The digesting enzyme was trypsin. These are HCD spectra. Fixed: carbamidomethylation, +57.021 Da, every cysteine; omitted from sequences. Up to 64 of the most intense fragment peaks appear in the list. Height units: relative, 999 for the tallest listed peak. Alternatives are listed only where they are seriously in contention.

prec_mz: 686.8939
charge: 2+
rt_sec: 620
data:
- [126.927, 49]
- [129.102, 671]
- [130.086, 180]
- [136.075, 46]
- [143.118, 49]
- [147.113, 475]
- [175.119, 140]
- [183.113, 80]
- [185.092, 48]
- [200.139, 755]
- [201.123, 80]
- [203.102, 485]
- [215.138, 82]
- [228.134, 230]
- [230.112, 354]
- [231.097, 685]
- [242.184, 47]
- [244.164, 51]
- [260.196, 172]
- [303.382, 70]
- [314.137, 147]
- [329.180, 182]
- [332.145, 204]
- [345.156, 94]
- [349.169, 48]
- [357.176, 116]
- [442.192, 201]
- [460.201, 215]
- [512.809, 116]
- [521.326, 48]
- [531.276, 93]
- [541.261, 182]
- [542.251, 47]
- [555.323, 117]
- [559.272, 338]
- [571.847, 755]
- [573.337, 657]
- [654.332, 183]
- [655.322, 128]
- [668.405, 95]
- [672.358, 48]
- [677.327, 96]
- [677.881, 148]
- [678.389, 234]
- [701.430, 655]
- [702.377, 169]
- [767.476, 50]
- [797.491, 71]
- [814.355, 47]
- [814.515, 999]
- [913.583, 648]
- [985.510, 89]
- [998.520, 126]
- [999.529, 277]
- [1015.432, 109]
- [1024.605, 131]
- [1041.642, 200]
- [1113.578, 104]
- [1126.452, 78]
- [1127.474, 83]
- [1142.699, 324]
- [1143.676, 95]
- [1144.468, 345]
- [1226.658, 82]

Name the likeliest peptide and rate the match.
TETQVIKGQQLK (99%)

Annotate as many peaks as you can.
mz,ion
147.113,y1
260.196,y2
573.337,y5
701.430,y6
814.515,y7
913.583,y8
1041.642,y9
521.326,y9^2+
1142.699,y10
571.847,y10^2+
231.097,b2
332.145,b3
460.201,b4
559.272,b5
672.358,b6
129.102,y1-H2O
130.086,y1-NH3
242.184,y2-H2O
797.491,y7-NH3
1024.605,y9-NH3
512.809,y9-NH3^2+
314.137,b3-H2O
442.192,b4-H2O
541.261,b5-H2O
542.251,b5-NH3
203.102,a2
531.276,a5
200.139,int(QV-CO)
228.134,int(QV)
230.112,int(TQ)
329.180,int(TQV)

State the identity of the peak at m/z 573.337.
m/z 573.337 is labelled y5, which refers to the last 5 residues (GQQLK), charge 1+.